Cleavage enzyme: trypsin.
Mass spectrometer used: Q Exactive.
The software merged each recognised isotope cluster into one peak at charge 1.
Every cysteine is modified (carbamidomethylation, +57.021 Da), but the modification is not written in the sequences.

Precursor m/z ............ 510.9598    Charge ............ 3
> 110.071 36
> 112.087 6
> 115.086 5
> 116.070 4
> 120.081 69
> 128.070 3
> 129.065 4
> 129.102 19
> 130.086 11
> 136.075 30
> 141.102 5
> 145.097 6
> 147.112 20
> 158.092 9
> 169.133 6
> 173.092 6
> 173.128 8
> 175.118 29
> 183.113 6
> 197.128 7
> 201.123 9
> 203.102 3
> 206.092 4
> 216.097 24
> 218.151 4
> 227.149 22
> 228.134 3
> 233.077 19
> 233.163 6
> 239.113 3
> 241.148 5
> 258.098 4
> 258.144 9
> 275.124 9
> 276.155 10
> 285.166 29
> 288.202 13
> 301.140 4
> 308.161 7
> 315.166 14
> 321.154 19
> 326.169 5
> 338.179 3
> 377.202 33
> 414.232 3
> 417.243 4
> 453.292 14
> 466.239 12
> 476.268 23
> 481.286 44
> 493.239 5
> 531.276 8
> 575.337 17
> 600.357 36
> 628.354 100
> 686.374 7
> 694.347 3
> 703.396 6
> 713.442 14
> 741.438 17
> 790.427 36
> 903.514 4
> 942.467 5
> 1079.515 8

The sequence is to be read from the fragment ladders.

Precursor at m/z 510.9598 and 3+, hence neutral mass 1529.858 Da.

y ions: C-terminus first, starting mass water plus a proton (19.018):
y1 147.112: +128.094 = K
y2 276.155: +129.043 = E
y3 377.202: +101.047 = T
y4 476.268: +99.066 = V
y5 575.337: +99.069 = V
y6 703.396: +128.059 = Q
y7 790.427: +87.031 = S
y8 903.514: +113.087 = L/I
The whole peptide (MH+) lies 627.35 above the last y ion, matching a gap, not read here

The b series goes from the N-terminus, and its starting value is a proton (1.007):
b2 285.166: +284.159 = a gap (could be Q + R, in either order)
b4 481.286: +196.120 = a gap (could be P + V, in either order)
b5 628.354: +147.068 = F
b6 741.438: +113.084 = L/I

What the steps support is {284.159}{196.120}FLSQVVTEK; they leave the rest open. Read L as L or I.

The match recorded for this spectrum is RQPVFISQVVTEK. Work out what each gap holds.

The gap of 284.159 is RQ, calculated 284.160.
The gap of 196.120 is PV, calculated 196.121.
The peptide's calculated mass is 1529.857 Da.

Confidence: 99%
Identified fragments:
- y1, 147.112
- y2, 276.155
- y3, 377.202
- y4, 476.268
- y5, 575.337
- y6, 703.396
- y7, 790.427
- y8, 903.514
- b2, 285.166
- b4, 481.286
- b4²⁺, 241.148
- b5, 628.354
- b6, 741.438
- y1-H2O, 129.102
- y1-NH3, 130.086
- y2-H2O, 258.144
- y6-NH3, 686.374
- a4, 453.292
- a5, 600.357
- a6, 713.442
- int(PV-CO), 169.133
- int(IS-CO), 173.128
- int(IS-H2O), 183.113
- int(PV), 197.128
- int(IS), 201.123
- int(SQ), 216.097
- int(QV), 228.134
- int(SQV), 315.166
- int(SQVV), 414.232
- R-NH3 immonium, 112.087
- F immonium, 120.081